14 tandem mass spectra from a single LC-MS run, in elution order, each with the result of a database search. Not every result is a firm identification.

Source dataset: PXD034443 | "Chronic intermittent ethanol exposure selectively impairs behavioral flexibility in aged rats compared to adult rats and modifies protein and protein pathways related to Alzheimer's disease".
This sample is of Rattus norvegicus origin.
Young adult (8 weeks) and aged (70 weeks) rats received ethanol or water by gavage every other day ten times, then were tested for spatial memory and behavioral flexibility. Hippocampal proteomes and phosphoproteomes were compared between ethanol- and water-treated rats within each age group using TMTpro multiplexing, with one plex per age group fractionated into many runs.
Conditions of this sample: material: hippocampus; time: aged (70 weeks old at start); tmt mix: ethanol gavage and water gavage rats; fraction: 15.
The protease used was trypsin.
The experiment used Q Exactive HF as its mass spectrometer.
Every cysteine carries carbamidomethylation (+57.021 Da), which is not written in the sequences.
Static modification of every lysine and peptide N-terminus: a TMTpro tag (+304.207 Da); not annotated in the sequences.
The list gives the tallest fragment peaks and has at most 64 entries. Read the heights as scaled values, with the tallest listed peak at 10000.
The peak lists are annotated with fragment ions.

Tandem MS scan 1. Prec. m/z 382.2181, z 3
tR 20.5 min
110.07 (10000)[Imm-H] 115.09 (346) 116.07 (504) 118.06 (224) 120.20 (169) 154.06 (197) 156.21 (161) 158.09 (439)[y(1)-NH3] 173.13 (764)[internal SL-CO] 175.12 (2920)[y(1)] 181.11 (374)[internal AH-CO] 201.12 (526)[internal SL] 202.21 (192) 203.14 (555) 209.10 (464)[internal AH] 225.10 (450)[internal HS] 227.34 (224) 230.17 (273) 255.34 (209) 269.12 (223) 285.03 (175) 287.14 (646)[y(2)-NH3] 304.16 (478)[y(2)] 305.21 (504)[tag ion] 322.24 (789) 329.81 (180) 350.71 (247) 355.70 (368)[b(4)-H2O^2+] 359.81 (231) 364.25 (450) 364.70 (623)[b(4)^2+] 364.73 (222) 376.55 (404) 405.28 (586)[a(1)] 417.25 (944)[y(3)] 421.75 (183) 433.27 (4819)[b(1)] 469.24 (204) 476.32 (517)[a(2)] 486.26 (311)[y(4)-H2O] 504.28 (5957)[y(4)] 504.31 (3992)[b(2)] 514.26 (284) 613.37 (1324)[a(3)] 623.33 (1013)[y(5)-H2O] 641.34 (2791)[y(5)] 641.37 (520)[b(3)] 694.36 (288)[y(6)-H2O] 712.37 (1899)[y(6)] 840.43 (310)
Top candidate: QAHSLER
Estimated confidence: firm
PTMs: only the fixed ones; Molecular formula: C42[13C]7H82N14[15N]2O15; Calculated mass: 1143.6321 Da; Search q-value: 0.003

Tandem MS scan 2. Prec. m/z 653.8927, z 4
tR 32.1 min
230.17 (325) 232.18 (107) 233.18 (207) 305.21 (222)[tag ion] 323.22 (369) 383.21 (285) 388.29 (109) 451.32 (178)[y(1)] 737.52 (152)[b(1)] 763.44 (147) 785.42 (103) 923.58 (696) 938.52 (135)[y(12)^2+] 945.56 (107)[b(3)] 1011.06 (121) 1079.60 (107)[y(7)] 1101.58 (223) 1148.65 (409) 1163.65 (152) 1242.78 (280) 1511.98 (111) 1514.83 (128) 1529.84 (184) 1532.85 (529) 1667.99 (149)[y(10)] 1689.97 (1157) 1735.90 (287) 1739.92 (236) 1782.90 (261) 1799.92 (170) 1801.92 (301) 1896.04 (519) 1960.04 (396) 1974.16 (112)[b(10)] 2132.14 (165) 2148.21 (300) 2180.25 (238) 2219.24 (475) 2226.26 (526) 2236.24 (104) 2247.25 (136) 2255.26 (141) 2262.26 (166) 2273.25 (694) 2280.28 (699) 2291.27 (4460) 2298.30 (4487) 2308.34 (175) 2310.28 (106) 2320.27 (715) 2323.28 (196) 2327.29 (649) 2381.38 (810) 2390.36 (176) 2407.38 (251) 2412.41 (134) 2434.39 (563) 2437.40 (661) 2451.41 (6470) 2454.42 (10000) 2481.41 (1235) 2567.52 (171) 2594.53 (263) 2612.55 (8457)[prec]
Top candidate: KADGVKPQTNSTK with a sodium ion in place of a proton (+21.982 Da); the site is not settled
Estimated confidence: speculative

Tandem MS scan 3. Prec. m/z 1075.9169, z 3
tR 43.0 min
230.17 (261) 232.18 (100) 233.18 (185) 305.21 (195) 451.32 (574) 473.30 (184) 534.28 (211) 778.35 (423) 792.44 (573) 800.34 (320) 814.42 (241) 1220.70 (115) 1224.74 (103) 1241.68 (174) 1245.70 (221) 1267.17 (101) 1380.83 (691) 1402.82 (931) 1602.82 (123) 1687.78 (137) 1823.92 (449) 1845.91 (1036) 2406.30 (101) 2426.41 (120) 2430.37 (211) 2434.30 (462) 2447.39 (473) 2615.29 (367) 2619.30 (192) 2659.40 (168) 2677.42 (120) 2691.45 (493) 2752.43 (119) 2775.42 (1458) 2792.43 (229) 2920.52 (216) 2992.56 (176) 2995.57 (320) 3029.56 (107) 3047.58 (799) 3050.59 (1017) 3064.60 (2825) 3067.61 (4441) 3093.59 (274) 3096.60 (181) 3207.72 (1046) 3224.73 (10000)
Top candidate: no confident match

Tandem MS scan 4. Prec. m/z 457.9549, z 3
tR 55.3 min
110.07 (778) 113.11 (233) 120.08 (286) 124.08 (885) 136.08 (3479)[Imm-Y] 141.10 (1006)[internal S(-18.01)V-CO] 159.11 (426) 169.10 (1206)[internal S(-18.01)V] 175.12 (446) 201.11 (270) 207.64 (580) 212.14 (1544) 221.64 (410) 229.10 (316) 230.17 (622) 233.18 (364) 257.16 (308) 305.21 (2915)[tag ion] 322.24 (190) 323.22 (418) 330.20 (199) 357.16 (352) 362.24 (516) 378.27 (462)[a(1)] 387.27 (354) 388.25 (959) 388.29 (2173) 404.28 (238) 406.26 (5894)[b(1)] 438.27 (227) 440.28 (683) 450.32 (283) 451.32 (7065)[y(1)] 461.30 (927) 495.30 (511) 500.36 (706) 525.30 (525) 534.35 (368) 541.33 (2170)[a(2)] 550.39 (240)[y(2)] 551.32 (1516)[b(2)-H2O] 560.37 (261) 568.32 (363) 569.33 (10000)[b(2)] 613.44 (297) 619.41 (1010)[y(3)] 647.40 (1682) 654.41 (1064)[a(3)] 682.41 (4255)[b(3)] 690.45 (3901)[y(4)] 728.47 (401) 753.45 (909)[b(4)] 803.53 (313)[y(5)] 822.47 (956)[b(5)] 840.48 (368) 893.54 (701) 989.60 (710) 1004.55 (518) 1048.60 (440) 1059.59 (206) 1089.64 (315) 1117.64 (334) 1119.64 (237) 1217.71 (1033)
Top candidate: TYLAS(-18.01)VK
Estimated confidence: good
PTMs: dehydration on S5; Molecular formula: C52[13C]14H108N10[15N]4O16; Calculated mass: 1370.8419 Da; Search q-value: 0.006; Protein match: Myc box-dependent-interacting protein 1 (Bin1, O08839)

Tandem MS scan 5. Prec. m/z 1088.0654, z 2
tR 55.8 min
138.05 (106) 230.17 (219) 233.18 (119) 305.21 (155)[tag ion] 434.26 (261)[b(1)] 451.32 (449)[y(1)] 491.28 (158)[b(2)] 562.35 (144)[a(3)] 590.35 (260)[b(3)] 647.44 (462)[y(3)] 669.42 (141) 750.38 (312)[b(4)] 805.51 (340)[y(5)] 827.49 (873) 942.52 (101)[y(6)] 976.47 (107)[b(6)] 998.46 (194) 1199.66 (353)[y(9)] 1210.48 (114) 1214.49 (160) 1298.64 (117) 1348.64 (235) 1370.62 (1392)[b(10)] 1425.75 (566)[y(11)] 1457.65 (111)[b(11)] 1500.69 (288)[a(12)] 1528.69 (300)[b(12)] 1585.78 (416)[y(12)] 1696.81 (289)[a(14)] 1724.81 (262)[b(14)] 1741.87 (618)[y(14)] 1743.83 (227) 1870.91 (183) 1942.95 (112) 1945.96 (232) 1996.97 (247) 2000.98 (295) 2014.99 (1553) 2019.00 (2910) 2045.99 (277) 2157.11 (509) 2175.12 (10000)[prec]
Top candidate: EGVCPEGSIDSAPVK, carrying a sodium ion in place of a proton (+21.982 Da) at an undetermined site
Estimated confidence: good

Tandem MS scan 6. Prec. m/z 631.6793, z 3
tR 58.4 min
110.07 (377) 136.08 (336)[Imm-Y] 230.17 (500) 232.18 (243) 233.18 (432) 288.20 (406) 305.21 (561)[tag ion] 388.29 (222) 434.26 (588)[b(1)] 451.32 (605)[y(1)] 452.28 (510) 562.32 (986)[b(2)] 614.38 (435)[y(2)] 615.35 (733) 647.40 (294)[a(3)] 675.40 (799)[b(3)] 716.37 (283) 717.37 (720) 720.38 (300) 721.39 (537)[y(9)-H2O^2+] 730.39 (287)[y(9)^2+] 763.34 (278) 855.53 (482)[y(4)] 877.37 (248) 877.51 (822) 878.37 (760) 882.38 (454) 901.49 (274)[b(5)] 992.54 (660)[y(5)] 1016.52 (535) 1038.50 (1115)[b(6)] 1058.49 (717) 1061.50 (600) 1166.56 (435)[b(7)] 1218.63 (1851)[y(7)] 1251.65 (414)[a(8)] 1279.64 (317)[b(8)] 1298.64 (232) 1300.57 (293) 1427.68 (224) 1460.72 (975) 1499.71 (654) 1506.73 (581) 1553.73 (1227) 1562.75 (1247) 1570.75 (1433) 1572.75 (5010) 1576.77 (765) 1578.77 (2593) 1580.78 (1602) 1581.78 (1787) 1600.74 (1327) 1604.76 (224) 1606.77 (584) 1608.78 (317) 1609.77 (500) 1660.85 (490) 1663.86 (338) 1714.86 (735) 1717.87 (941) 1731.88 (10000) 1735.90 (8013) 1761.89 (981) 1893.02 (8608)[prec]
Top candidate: EQIPEDQLYK + a sodium ion in place of a proton (+21.982 Da) (site open)
Estimated confidence: tentative

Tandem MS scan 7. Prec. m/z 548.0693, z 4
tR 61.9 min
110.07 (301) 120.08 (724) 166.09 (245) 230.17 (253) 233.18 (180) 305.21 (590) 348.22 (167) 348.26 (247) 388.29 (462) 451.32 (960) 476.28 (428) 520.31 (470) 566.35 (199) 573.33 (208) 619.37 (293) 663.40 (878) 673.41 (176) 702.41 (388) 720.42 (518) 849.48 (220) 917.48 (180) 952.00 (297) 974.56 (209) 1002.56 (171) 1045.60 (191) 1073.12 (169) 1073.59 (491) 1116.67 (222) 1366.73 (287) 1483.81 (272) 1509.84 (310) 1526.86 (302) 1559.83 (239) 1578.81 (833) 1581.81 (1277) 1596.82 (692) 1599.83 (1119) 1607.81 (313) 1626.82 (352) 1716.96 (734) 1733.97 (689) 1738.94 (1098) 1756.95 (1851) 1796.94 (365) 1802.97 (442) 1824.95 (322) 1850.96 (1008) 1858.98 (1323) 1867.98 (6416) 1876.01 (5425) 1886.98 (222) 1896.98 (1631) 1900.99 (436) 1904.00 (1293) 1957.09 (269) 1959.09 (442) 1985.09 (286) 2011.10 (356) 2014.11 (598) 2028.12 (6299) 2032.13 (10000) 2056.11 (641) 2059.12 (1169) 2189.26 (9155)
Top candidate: unidentified

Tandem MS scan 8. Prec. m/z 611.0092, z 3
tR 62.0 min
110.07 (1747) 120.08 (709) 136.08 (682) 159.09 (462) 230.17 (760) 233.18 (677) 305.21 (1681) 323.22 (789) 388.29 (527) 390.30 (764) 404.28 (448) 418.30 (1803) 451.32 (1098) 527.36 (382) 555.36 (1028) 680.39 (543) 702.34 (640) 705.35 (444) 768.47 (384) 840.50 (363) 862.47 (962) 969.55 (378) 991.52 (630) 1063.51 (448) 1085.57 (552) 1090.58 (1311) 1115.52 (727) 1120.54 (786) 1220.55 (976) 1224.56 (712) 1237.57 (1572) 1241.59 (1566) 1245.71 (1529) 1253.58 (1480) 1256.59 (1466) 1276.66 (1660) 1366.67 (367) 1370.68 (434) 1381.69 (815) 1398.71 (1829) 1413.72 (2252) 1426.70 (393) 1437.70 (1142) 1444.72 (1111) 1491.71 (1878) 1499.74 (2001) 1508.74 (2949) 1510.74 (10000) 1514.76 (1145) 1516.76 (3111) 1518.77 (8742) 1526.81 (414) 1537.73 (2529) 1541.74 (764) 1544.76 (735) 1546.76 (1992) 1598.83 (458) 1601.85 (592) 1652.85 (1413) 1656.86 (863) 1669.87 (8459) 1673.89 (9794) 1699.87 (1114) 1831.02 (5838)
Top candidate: unidentified

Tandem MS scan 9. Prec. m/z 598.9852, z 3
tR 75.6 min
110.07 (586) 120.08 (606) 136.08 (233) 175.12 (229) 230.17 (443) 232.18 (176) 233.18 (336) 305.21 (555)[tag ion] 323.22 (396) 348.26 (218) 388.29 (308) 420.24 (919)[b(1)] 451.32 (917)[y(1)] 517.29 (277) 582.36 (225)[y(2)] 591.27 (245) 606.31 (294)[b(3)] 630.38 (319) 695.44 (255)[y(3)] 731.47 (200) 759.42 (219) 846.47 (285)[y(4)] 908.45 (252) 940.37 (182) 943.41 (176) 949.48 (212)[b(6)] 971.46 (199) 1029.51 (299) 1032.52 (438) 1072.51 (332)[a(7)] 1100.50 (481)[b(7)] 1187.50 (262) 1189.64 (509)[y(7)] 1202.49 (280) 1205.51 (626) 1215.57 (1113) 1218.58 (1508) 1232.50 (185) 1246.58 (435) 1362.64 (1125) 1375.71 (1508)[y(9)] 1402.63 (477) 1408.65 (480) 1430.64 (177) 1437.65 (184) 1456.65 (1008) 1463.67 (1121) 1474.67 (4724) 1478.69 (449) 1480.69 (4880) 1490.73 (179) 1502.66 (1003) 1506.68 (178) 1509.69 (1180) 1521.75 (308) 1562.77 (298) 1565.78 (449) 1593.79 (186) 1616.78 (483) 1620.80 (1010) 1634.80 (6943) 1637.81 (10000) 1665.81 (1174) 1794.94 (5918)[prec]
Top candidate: DGETLEELMK plus a sodium ion in place of a proton (+21.982 Da), site not determined
Estimated confidence: tentative

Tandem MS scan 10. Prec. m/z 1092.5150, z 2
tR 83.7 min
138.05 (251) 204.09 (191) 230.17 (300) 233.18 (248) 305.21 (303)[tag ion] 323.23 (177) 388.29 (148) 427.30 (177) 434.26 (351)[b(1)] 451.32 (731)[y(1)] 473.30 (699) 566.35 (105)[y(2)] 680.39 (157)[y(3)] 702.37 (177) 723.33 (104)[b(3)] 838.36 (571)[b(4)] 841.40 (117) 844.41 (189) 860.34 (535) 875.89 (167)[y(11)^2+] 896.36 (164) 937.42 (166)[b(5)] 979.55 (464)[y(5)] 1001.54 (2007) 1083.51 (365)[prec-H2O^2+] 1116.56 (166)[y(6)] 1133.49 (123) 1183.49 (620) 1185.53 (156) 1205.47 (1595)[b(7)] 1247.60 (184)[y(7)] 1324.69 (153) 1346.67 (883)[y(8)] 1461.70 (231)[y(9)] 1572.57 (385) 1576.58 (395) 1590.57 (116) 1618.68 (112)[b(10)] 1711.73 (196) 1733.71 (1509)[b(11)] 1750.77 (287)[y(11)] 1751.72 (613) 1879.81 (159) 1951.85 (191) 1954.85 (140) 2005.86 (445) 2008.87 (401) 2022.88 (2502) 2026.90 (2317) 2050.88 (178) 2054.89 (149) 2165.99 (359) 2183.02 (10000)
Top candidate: ECEDVMDWINDK + a sodium ion in place of a proton (+21.982 Da) (site open)
Estimated confidence: good

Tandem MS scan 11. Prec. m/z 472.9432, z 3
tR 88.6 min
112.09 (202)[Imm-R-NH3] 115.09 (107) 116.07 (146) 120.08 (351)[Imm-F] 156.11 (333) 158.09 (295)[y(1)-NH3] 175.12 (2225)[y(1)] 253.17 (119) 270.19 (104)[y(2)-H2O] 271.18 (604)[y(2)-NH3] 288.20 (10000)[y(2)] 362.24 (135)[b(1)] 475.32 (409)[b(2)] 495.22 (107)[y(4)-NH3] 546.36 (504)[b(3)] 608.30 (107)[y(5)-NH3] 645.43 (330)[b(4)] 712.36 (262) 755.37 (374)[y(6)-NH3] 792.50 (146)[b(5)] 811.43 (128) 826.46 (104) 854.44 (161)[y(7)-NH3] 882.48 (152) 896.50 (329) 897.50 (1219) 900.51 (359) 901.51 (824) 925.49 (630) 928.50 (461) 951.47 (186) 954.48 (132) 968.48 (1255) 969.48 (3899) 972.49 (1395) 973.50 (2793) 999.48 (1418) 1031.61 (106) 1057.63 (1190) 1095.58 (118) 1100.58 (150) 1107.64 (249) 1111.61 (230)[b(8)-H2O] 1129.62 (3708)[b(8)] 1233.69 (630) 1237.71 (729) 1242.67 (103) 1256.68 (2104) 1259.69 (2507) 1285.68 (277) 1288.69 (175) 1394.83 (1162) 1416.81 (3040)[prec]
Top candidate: GLAVFISDIR with a sodium ion in place of a proton (+21.982 Da); the site is not settled
Estimated confidence: good

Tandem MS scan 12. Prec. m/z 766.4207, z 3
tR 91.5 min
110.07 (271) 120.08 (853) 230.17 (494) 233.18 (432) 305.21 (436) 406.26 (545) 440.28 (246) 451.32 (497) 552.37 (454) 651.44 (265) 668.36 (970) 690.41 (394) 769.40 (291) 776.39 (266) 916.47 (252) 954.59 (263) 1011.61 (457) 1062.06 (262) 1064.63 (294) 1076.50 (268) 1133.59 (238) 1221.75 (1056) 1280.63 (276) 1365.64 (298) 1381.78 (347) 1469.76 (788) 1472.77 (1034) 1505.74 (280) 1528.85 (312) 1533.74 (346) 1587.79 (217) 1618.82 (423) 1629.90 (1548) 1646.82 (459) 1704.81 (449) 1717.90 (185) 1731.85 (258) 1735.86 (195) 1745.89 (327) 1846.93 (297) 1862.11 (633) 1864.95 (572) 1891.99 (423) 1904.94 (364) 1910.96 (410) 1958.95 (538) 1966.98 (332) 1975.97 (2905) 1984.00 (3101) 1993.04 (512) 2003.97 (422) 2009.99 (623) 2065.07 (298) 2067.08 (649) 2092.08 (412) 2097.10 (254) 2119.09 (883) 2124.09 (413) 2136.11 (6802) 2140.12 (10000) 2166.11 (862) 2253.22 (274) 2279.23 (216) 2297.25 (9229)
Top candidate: unknown

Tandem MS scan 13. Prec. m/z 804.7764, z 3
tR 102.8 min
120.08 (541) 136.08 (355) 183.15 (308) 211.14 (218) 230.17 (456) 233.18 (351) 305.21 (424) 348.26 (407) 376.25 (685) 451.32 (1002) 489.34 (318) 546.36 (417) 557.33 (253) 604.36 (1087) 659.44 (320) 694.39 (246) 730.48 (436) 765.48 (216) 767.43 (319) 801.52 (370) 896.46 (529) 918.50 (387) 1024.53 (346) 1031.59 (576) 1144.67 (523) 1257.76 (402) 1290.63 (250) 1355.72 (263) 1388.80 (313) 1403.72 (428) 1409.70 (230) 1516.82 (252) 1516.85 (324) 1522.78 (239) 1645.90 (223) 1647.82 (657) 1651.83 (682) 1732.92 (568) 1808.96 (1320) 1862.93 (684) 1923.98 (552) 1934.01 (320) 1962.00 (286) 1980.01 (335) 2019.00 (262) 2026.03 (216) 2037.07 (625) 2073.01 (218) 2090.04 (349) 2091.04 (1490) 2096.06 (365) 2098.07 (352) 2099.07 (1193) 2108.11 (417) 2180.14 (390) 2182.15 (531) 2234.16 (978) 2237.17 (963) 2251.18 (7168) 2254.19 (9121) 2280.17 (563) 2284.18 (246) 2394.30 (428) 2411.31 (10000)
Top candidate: unassigned

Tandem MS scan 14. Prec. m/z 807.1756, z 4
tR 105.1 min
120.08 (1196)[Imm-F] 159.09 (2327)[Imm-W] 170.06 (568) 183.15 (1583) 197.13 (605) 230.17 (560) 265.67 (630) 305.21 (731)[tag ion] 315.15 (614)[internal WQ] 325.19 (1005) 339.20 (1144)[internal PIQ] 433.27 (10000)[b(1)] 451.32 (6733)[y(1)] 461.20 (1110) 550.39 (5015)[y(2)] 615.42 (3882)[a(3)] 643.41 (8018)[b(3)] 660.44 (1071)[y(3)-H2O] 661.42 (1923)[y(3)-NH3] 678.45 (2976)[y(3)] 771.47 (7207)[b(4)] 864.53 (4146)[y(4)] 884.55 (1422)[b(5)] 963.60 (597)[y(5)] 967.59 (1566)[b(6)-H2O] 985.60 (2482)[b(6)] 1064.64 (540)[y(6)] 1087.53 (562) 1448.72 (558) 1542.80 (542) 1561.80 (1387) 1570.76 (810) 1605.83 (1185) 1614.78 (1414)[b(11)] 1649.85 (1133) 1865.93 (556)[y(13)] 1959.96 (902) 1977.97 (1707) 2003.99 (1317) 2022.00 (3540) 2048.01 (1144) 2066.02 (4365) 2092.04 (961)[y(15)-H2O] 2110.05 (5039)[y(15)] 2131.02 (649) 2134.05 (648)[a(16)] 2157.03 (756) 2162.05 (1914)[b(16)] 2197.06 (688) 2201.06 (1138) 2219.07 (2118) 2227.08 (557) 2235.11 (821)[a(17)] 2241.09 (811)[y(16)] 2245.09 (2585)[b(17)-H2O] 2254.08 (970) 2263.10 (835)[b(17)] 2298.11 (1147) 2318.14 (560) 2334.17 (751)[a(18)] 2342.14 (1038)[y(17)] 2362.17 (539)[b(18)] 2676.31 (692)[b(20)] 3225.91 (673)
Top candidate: QPIQITMPFTDIGTFETVWQVK with a calcium ion in place of two protons (+37.947 Da) (unlocalised)
Estimated confidence: good
Protein match: CB1 cannabinoid receptor-interacting protein 1 (Cnrip1, Q5M7A7)